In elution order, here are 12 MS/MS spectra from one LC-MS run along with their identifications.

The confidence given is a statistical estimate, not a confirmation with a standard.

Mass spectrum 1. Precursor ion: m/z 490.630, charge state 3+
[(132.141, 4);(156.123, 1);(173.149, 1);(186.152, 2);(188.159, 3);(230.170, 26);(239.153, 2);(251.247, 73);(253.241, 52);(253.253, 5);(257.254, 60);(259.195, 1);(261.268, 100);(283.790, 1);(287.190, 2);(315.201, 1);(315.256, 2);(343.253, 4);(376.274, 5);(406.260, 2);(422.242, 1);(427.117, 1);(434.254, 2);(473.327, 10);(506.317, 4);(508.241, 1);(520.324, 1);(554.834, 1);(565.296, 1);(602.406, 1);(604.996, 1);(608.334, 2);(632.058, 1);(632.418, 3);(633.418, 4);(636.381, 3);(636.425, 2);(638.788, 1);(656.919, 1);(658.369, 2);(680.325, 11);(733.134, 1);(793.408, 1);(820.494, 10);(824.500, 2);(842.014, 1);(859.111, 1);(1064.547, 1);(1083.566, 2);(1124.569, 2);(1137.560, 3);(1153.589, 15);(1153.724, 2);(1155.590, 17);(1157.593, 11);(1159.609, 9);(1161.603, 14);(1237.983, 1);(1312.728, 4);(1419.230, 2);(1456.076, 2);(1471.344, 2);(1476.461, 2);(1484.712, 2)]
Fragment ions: 376.274 y1, 287.190 b1, 434.254 b2, 565.296 b3, 680.325 b4, 259.195 a1, 406.260 a2, 230.170 whole tag
Sequence: (+229.16)-GFMDGK(+229.16)K(+229.16)
Certainty: 90%
Share of listed intensity explained: 10% | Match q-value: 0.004

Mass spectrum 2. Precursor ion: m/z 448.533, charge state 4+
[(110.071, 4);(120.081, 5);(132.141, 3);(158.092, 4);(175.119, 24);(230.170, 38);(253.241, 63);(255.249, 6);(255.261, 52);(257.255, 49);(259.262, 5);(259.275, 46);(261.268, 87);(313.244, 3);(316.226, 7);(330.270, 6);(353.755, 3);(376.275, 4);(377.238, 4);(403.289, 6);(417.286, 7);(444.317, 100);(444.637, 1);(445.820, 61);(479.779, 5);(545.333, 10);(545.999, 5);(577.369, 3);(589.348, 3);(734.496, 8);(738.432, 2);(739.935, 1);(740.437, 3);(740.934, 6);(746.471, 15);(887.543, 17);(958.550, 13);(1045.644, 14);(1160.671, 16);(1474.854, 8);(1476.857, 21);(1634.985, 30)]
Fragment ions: 175.119 y1, 316.226 y3++, 746.471 y4, 958.550 y6, 479.779 y6++, 377.238 b1, 734.496 b2, 417.286 b3++, 1045.644 b5, 1160.671 b6, 158.092 y1-NH3, 120.081 F immonium, 230.170 whole tag
Sequence: (+229.16)-FK(+229.16)VPDDK(+229.16)VR
Certainty: 99%
Share of listed intensity explained: 21% | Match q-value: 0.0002

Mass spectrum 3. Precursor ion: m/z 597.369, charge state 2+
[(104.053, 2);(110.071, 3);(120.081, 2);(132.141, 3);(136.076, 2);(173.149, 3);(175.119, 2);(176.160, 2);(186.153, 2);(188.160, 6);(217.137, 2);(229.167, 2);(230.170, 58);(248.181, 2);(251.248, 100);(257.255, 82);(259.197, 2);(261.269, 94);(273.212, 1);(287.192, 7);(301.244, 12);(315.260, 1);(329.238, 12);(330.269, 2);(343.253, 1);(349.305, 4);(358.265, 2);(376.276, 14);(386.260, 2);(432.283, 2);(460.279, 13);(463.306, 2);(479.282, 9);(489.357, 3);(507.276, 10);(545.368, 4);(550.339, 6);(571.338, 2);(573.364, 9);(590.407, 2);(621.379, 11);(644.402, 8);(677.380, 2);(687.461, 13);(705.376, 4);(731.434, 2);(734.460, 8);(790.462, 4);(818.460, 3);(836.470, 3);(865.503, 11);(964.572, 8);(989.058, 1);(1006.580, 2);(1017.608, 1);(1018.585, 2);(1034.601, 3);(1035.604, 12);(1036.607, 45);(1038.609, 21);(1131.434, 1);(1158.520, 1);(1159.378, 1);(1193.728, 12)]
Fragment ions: 376.276 y1, 463.306 y2, 550.339 y3, 621.379 y4, 734.460 y5, 865.503 y6, 329.238 b1, 460.279 b2, 573.364 b3, 644.402 b4, 731.434 b5, 818.460 b6, 358.265 y1-H2O, 301.244 a1, 432.283 a2, 545.368 a3, 1193.728 parent, 104.053 M immonium, 230.170 whole tag
Sequence: (+229.16)-VMIASSK(+229.16)
Certainty: 99%
Share of listed intensity explained: 29% | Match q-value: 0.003

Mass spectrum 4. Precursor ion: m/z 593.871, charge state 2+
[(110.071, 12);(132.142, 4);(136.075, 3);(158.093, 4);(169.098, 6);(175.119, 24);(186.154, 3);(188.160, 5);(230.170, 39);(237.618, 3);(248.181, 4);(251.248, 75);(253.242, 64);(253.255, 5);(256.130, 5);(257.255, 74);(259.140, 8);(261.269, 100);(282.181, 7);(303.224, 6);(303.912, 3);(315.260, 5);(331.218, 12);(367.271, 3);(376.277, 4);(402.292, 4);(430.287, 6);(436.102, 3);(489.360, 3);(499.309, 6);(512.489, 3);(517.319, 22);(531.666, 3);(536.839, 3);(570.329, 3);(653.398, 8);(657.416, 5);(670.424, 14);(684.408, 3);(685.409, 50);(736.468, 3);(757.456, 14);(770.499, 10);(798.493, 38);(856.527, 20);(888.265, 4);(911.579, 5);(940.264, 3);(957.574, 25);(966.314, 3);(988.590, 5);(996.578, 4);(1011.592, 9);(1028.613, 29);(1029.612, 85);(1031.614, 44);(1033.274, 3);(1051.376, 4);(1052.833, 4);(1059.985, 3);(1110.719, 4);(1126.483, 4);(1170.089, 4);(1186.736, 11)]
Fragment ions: 175.119 y1, 670.424 y6, 757.456 y7, 856.527 y8, 331.218 b1, 430.287 b2, 517.319 b3, 685.409 b5, 798.493 b6, 911.579 b7, 158.093 y1-NH3, 259.140 y2-NH3, 653.398 y6-NH3, 499.309 b3-H2O, 303.224 a1, 402.292 a2, 657.416 a5, 770.499 a6, 1186.736 parent, 256.130 int SPA, 282.181 int PAL, 230.170 whole tag
Sequence: (+229.16)-TVSPALITR
Certainty: 99%
Share of listed intensity explained: 33% | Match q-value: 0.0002

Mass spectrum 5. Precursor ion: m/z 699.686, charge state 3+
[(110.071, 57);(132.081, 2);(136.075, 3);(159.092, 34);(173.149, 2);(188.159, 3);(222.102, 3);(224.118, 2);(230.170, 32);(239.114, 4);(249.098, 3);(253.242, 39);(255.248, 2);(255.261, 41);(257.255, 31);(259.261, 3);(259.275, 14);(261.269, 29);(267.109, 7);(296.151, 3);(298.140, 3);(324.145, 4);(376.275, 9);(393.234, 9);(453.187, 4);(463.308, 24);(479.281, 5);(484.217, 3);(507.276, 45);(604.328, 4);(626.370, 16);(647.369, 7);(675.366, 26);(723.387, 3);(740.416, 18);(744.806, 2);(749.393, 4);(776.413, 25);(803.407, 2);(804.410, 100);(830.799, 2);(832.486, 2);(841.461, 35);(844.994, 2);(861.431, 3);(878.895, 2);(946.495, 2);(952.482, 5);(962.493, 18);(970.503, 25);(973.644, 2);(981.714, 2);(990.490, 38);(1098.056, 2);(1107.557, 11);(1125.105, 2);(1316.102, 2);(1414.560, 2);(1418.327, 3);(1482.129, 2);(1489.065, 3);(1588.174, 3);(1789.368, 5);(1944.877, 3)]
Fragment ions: 376.275 y1, 463.308 y2, 626.370 y3, 740.416 y4, 841.461 y5, 970.503 y6, 1107.557 y7, 393.234 b1, 507.276 b2, 604.328 b3, 675.366 b4, 804.410 b5, 990.490 b6, 723.387 y4-NH3, 479.281 a2, 647.369 a4, 776.413 a5, 962.493 a6, 239.114 int HE-CO, 249.098 int HE-H2O, 267.109 int HE, 296.151 int WH-CO, 298.140 int PAE, 324.145 int WH, 453.187 int EWH, 484.217 int PAEW, 110.071 H immonium, 136.075 Y immonium, 159.092 W immonium, 230.170 whole tag
Sequence: (+229.16)-YNPAEWHETNYSK(+229.16)
Certainty: 99%
Share of listed intensity explained: 71% | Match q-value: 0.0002

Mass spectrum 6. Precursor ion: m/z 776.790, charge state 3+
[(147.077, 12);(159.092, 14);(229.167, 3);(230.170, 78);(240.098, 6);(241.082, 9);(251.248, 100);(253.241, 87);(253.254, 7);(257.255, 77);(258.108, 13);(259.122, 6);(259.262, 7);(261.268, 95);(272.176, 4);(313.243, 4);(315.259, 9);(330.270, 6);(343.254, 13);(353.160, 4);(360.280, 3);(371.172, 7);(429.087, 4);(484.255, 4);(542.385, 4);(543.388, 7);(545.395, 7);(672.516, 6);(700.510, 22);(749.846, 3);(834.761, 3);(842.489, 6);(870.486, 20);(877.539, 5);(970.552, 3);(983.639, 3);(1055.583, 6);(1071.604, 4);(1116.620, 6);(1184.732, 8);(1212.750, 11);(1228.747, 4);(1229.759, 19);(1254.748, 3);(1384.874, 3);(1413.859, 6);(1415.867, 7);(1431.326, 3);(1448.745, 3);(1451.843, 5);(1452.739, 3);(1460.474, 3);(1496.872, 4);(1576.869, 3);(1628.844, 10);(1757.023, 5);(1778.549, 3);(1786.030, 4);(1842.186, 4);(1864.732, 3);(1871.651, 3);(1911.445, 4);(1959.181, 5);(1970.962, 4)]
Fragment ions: 147.077 y1, 1116.620 y7, 1628.844 y12, 343.254 b1, 700.510 b2, 877.539 b10++, 258.108 y2-H2O, 315.259 a1, 672.516 a2, 159.092 W immonium, 230.170 whole tag
Sequence: (+229.16)-LK(+229.16)PANTEK(+229.16)PSWIEQ
Certainty: 90%
Share of listed intensity explained: 23% | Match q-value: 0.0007

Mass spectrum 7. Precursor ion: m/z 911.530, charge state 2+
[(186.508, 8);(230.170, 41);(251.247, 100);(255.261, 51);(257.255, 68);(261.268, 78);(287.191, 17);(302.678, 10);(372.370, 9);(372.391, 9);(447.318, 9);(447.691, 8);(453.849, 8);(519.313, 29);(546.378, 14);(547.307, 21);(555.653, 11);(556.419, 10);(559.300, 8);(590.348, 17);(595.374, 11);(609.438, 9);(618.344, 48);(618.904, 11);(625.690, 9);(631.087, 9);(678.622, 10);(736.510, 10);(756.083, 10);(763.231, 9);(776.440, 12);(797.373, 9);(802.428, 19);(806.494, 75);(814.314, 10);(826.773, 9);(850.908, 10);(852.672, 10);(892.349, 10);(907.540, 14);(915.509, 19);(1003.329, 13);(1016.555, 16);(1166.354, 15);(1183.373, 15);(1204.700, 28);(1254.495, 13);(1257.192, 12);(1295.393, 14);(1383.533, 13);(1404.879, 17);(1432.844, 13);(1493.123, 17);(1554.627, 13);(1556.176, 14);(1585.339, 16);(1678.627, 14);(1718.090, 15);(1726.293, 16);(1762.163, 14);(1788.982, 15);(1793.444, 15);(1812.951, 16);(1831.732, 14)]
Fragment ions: 546.378 y3, 806.494 y5, 907.540 y6, 1204.700 y9, 287.191 b1, 547.307 b3, 618.344 b4, 802.428 b6, 915.509 b7, 1016.555 b8, 519.313 a3, 590.348 a4, 230.170 whole tag
Sequence: (+229.16)-GPYAPSLTPYGIK(+229.16)
Certainty: 99%
Share of listed intensity explained: 30% | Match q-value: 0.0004

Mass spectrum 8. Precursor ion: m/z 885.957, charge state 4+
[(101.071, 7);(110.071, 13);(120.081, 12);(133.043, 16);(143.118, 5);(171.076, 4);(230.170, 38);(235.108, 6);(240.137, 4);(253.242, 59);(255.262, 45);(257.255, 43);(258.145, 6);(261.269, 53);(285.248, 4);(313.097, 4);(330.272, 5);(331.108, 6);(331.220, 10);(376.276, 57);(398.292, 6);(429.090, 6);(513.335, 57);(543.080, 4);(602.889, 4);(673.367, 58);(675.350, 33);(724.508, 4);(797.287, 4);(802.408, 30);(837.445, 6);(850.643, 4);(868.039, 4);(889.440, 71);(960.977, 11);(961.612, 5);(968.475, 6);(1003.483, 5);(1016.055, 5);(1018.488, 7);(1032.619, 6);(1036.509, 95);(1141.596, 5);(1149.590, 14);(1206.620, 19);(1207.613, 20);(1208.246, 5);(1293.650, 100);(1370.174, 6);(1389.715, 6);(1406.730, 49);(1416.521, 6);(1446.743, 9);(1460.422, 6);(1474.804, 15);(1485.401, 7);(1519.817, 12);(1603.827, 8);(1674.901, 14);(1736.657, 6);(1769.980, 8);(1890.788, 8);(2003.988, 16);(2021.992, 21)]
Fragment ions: 376.276 y1, 513.335 y2, 673.367 y3, 802.408 y4, 889.440 y5, 1036.509 y6, 1149.590 y7, 1206.620 y8, 1293.650 y9, 1406.730 y10, 1519.817 y11, 331.220 b1, 675.350 b4, 1032.619 b5, 1474.804 b9, 837.445 b11++, 960.977 b13++, 2021.992 b14, 1018.488 y6-H2O, 1389.715 y10-NH3, 1603.827 y12-NH3, 2003.988 b14-H2O, 235.108 int FS, 240.137 int LSG-H2O, 258.145 int LSG, 101.071 Q immonium, 110.071 H immonium, 120.081 F immonium, 133.043 C(cam) immonium, 230.170 whole tag, 1207.613 y8 isotope
Sequence: (+229.16)-TTQDK(+229.16)QNAEQAC(+57.02)STILSGIFSEC(+57.02)HK(+229.16)
Certainty: 99%
Share of listed intensity explained: 69% | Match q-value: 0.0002

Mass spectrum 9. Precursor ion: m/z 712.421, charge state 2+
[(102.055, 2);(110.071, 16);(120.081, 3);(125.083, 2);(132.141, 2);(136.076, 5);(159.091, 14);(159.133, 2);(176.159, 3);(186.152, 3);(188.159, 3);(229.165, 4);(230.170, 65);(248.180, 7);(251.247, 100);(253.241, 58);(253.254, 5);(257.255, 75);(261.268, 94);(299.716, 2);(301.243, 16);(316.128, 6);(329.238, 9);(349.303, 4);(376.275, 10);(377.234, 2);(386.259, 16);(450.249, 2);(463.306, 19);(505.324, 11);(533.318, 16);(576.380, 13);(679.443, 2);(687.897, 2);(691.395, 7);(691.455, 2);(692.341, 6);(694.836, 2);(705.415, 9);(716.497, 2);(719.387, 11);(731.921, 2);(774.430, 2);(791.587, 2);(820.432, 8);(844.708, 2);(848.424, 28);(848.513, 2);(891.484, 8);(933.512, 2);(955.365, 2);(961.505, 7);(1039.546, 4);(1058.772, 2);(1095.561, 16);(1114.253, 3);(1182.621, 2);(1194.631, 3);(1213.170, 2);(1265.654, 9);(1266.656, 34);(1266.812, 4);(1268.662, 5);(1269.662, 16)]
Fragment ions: 376.275 y1, 463.306 y2, 329.238 b1, 386.259 b2, 301.243 a1, 102.055 E immonium, 120.081 F immonium, 159.091 W immonium, 230.170 whole tag
Sequence: (+229.16)-VGFWEISK(+229.16)
Certainty: 90%
Share of listed intensity explained: 19% | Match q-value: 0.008

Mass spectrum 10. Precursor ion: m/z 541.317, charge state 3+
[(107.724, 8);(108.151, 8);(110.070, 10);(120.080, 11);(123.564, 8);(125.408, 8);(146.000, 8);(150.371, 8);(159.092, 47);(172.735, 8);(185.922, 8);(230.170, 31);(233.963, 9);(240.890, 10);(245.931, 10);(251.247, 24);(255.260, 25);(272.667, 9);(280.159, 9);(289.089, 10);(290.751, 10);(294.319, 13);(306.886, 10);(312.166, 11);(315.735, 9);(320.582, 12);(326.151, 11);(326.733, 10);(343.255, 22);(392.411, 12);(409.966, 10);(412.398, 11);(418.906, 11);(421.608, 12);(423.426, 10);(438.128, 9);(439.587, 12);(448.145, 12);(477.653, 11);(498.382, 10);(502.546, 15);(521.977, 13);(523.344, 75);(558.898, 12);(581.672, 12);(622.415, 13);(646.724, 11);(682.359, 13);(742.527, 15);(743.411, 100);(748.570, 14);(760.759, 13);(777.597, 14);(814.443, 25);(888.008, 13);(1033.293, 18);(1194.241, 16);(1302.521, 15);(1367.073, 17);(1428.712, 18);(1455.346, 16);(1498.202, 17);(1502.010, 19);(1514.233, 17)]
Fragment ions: 523.344 y2, 622.415 y3, 343.255 b1, 743.411 b5, 814.443 b6, 120.080 F immonium, 159.092 W immonium, 230.170 whole tag
Sequence: (+229.16)-IPSTDAWVFK(+229.16)
Certainty: 98%
Share of listed intensity explained: 32% | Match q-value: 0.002

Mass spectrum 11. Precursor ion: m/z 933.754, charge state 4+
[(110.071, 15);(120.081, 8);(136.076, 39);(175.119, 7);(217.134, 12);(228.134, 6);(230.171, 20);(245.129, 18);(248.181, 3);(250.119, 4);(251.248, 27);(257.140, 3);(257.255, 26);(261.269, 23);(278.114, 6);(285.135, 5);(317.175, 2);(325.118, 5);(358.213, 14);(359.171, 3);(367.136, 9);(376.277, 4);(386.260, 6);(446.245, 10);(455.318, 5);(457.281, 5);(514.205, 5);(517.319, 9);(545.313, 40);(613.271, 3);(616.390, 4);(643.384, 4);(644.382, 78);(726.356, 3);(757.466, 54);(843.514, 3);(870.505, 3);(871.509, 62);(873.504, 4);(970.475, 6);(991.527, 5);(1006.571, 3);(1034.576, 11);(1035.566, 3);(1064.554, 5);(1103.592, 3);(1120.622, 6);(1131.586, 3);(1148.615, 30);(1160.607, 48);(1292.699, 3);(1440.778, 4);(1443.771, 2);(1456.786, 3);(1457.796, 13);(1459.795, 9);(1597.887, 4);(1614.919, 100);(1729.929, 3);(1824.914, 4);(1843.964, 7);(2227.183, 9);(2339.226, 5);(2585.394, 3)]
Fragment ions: 175.119 y1, 643.384 y5, 1160.607 y9, 1614.919 y11, 1064.554 y15++, 2227.183 y16, 1292.699 y19++, 446.245 b2, 545.313 b3, 644.382 b4, 757.466 b5, 871.509 b6, 1034.576 b7, 1148.615 b8, 1597.887 y11-NH3, 1131.586 b8-NH3, 517.319 a3, 616.390 a4, 843.514 a6, 1006.571 a7, 1120.622 a8, 217.134 int PF-CO, 228.134 int LN, 245.129 int PF, 250.119 int NY-CO, 257.140 int FH-CO, 278.114 int NY, 285.135 int FH, 358.213 int PFI, 359.171 int NPF, 367.136 int HND, 455.318 int PK(+229.16), 457.281 int PFIV, 514.205 int FHND, 110.071 H immonium, 120.081 F immonium, 136.076 Y immonium, 230.171 whole tag
Sequence: (+229.16)-ESVVLNYNPFIVFHNDPK(+229.16)PEYQNQLLR
Certainty: 99%
Share of listed intensity explained: 79% | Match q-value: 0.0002

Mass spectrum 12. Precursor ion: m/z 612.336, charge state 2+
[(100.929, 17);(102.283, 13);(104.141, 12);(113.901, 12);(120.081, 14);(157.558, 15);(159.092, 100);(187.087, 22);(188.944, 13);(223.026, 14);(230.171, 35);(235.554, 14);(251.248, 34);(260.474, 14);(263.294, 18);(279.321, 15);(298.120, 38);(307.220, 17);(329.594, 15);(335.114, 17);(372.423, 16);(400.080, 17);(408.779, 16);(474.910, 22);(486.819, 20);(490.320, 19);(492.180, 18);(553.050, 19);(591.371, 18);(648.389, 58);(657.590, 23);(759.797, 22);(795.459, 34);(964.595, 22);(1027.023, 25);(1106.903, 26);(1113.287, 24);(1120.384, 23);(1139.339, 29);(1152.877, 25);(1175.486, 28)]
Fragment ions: 490.320 y2, 591.371 y3, 648.389 y4, 795.459 y5, 298.120 b2-H2O, 120.081 F immonium, 159.092 W immonium, 230.171 whole tag
Sequence: (+42.01)-SWLFGTNK(+229.16)
Certainty: 98%
Share of listed intensity explained: 33% | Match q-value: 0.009

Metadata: Species sampled: Mytilus galloprovincialis. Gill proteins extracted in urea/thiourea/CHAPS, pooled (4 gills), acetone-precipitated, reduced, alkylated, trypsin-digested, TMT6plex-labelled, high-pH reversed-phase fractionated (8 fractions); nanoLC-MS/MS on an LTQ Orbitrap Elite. The sample: run type: fraction series; material: gills; mixed conditions: control, solvent control (acetone) and TDCPP 10 µg/L at 7 and 28 days; extract: high pH reversed-phase peptide fraction; fraction: fraction 7. The digest was prepared with trypsin. Run on LTQ Orbitrap Elite.